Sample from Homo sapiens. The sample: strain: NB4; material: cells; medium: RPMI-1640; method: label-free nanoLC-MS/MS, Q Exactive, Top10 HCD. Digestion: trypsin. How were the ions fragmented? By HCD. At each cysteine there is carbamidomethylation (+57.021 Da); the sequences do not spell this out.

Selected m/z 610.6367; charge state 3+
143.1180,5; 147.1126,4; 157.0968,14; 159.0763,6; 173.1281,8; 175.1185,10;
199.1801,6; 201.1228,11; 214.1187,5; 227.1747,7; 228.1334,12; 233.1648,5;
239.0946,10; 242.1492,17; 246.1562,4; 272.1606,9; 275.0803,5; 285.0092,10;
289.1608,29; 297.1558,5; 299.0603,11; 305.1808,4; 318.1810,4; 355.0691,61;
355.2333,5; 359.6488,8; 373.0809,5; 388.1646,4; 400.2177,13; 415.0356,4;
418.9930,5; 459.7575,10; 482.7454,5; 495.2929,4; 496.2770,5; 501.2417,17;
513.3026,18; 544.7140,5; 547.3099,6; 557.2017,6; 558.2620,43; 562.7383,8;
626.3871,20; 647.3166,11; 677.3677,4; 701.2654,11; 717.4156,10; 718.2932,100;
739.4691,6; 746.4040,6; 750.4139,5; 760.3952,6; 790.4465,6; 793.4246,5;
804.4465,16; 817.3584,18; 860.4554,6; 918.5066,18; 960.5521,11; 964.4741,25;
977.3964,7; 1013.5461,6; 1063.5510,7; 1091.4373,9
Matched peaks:
y(1) +R: 175.1185
y(2) +N: 289.1608
y(4) +PD: 501.2417
y(5) +G: 558.2620
y(6) +C: 718.2932
y(6)^2: 359.6488
y(7) +V: 817.3584
y(8) +C: 977.3964
y(9) +N: 1091.4373
b(2) +SA: 159.0763
b(3) +L: 272.1606
b(4) +Q: 400.2177
b(5) +I: 513.3026
b(6) +I: 626.3871
b(7) +I: 739.4691
b(9) +NC: 1013.5461
y(6)-17: 701.2654
b(5)-18: 495.2929
b(5)-17: 496.2770
int(II-28): 199.1801
int(II): 227.1747
int(IN): 228.1334
int(LQ): 242.1492
int(NC): 275.0803
int(LQI): 355.2333
int(INC): 388.1646
Best match: SALQIIINCVCGPDNR
How sure: almost certain
Mods: only the fixed ones
Monoisotopic mass: 1828.8924 Da
Precursor error: -2.2 ppm
Cleavages seen: 13 of 15
Protein match: DDB1- and CUL4-associated factor 1 (DCAF1, Q9Y4B6)
Location: 680-695
Species: Homo sapiens
Observed mass: 1828.888 Da
Order not shown by the fragments: S1-A2, P13-D14